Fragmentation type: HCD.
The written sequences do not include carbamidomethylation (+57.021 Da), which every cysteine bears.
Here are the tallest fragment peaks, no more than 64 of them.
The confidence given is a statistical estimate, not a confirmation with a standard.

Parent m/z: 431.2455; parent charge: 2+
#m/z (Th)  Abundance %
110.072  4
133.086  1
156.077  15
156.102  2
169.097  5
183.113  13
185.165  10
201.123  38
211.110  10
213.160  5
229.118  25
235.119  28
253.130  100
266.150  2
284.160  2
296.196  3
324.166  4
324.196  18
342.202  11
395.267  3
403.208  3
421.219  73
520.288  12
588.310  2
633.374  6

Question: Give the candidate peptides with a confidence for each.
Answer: EVLVPAPH (prob. 99%)

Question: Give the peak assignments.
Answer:
110.072	imm. H
156.077	y1
169.097	internal PA
185.165	internal VL-CO
201.123	a2
211.110	y4 2+
213.160	internal VL
229.118	b2
235.119	y2-H2O
253.130	y2
266.150	internal PAP
324.166	y3
324.196	b3-H2O
342.202	b3
403.208	y4-H2O
421.219	y4
520.288	y5
633.374	y6

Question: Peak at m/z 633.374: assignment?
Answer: m/z 633.374 is due to y6, that is, the last 6 residues (LVPAPH), charge 1+.